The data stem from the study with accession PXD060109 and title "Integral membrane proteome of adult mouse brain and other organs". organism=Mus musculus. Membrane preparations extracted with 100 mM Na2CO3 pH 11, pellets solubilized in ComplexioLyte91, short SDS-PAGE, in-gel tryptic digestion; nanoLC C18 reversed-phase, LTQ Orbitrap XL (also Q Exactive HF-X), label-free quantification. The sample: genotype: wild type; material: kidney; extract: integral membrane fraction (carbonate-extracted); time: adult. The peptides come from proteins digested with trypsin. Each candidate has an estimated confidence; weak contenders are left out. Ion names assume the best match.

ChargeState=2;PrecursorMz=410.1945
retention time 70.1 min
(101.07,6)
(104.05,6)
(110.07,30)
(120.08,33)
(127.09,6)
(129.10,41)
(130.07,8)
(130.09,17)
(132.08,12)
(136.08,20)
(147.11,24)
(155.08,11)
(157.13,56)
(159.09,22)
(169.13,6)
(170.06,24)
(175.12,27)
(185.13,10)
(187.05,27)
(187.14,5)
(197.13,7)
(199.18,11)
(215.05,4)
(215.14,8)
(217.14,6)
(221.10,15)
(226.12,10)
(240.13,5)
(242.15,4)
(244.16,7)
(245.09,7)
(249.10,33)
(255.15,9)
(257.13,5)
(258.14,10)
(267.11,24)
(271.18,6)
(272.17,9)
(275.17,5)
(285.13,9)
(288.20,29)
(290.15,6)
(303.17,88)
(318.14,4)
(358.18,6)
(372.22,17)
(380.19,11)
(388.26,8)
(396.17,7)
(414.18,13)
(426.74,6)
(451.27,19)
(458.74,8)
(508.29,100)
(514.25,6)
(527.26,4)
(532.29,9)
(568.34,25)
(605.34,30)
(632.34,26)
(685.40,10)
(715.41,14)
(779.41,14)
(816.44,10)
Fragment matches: y4 (508.29), y5^2 (303.17), y5 (605.34), y2 (288.20), y1 (175.12), a2 (187.05), immonium Y (136.08), y3 (451.27), int APG (226.12), y2-NH3 (271.18), b2 (215.05), int PGY (318.14)
Proposed sequence: C[Pyro-carbamidomethyl]APGYIR, 0.75 or none of these, 0.25
Precursor neutral mass: 818.374 Da